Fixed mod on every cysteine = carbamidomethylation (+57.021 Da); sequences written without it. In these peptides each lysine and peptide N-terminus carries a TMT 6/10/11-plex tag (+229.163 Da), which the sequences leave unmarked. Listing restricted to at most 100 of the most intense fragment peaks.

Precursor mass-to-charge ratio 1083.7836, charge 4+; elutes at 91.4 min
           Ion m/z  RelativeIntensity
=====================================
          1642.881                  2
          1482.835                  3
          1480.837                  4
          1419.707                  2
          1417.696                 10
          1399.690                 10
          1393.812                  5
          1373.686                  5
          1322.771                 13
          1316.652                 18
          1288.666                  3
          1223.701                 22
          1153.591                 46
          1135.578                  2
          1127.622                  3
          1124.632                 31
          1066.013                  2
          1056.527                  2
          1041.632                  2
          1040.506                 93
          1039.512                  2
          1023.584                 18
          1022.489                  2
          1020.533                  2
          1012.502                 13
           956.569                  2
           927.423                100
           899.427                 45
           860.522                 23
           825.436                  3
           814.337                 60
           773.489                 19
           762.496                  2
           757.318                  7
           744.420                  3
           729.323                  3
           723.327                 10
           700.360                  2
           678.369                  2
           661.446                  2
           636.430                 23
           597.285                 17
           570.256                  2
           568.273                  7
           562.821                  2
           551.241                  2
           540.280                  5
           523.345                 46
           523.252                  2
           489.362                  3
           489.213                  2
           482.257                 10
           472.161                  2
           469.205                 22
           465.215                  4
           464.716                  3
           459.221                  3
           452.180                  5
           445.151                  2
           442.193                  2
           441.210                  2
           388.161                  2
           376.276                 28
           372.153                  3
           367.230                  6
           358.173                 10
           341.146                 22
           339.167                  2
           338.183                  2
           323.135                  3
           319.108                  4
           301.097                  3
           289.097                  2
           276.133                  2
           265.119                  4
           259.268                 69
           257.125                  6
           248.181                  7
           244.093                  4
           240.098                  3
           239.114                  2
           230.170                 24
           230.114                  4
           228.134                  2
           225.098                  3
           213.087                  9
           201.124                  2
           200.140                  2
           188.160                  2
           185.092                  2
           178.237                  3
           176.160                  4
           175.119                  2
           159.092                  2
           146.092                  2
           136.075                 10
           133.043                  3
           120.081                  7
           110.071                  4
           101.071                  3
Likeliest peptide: HDDCGLLIYTPDQQVFAGGSGCACSAVVTYSHIFK
Assignment confidence: 0.99
Modified residues: only the fixed ones
Elemental formula: C185[13C]8H293N47[15N]2O58S3
Mass error: +4.6 ppm
Backbone bonds with an ion: 21 of 34
Source protein: Stage V sporulation protein AD (spoVAD, P40869)
Residues the ladder does not order: P11-C24
Fragment assignments: 376.28: y(1), 523.35: y(2), 636.43: y(3), 773.49: y(4), 860.52: y(5), 1023.58: y(6), 1124.63: y(7), 562.82: y(7)²⁺, 1223.70: y(8), 1322.77: y(9), 1393.81: y(10), 1480.84: y(11), 367.23: b(1), 482.26: b(2), 597.29: b(3), 757.32: b(4), 814.34: b(5), 927.42: b(6), 1040.51: b(7), 1153.59: b(8), 1316.65: b(9), 1417.70: b(10), 1022.49: b(7)-H2O, 1135.58: b(8)-H2O, 1399.69: b(10)-H2O, 729.32: a(4), 899.43: a(6), 1288.67: a(9), 185.09: PD-CO internal, 200.14: QV-CO internal, 201.12: VT internal, 213.09: PD internal, 225.10: SH internal, 228.13: QV internal, 244.09: DQ internal, 257.13: QQ internal, 265.12: YT internal, 276.13: FAG internal, 289.10: GCA internal, 301.10: ACS-H2O internal, 319.11: ACS internal, 338.18: SHI internal, 341.15: PDQ internal, 372.15: DQQ internal, 388.16: YSH internal, 442.19: TPDQ internal, 469.21: PDQQ internal, 489.21: TYSH internal, 568.27: PDQQV internal, 101.07: immonium Q, 110.07: immonium H, 120.08: immonium F, 133.04: immonium C(cam), 136.08: immonium Y, 230.17: cleaved tag

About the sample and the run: Sample from Bacillus subtilis PY79. Sample details: strain: PY79; material: mature spores; extract: high pH reversed-phase peptide fraction; fraction: 5. For digestion, trypsin was used. Acquired on Orbitrap Fusion.